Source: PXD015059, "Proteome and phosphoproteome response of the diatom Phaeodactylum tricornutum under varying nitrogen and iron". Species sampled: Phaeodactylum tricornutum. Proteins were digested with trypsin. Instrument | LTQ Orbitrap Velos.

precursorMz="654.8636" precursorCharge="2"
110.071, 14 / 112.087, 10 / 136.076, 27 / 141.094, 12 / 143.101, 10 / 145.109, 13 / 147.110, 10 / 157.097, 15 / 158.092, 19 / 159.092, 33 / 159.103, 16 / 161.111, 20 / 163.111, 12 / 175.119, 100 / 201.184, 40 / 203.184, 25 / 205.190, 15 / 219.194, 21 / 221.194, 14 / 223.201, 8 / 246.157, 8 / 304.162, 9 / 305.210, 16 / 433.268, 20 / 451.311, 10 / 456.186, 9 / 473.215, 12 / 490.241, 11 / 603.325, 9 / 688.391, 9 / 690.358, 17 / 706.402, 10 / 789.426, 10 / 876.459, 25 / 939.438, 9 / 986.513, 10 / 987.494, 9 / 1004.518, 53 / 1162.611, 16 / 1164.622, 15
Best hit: (itraq8)-QSVSLWER (99%)
Modified residues: an iTRAQ 8-plex tag on the N-terminus
Precursor error: -1.1 ppm
Matched intensity: 43%
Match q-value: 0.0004
Source protein: Photosystem II protein D1 (psbA, A0T0G9)
Order taken from the database: none
Peak identities:
110.071, 14 "unknown" / 112.087, 10 "R-NH3 immonium" / 136.076, 27 "unknown" / 141.094, 12 "unknown" / 143.101, 10 "unknown" / 145.109, 13 "unknown" / 147.110, 10 "unknown" / 157.097, 15 "unknown" / 158.092, 19 "y1-NH3" / 159.092, 33 "W immonium" / 159.103, 16 "unknown" / 161.111, 20 "unknown" / 163.111, 12 "unknown" / 175.119, 100 "y1" / 201.184, 40 "unknown" / 203.184, 25 "unknown" / 205.190, 15 "unknown" / 219.194, 21 "unknown" / 221.194, 14 "unknown" / 223.201, 8 "unknown" / 246.157, 8 "unknown" / 304.162, 9 "y2" / 305.210, 16 "whole tag" / 433.268, 20 "b1" / 451.311, 10 "unknown" / 456.186, 9 "unknown" / 473.215, 12 "y3-NH3" / 490.241, 11 "y3" / 603.325, 9 "y4" / 688.391, 9 "b4-H2O" / 690.358, 17 "y5" / 706.402, 10 "b4" / 789.426, 10 "y6" / 876.459, 25 "y7" / 939.438, 9 "unknown" / 986.513, 10 "unknown" / 987.494, 9 "unknown" / 1004.518, 53 "unknown" / 1162.611, 16 "unknown" / 1164.622, 15 "unknown"